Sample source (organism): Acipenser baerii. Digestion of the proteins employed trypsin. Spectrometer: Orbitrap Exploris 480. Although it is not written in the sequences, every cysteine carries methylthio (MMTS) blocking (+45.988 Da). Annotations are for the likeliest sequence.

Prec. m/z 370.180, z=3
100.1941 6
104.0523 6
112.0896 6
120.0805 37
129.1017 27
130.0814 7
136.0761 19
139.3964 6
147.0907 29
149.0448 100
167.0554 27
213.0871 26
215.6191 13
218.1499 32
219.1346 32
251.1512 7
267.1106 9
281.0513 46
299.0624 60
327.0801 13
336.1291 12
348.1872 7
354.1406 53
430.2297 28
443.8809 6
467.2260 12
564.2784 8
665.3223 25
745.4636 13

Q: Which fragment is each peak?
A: 218.1499: y2 +AK; 430.2297: y4 +PD; 215.6191: y4^2; 354.1406: b3 +SEH; 467.2260: b4 +I; 564.2784: b5 +P; 129.1017: y1-H2O; 336.1291: b3-H2O

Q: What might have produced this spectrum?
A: SEHIPDPDAK (0.99)

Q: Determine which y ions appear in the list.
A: y2 and y4.

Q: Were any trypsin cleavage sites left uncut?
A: No, none.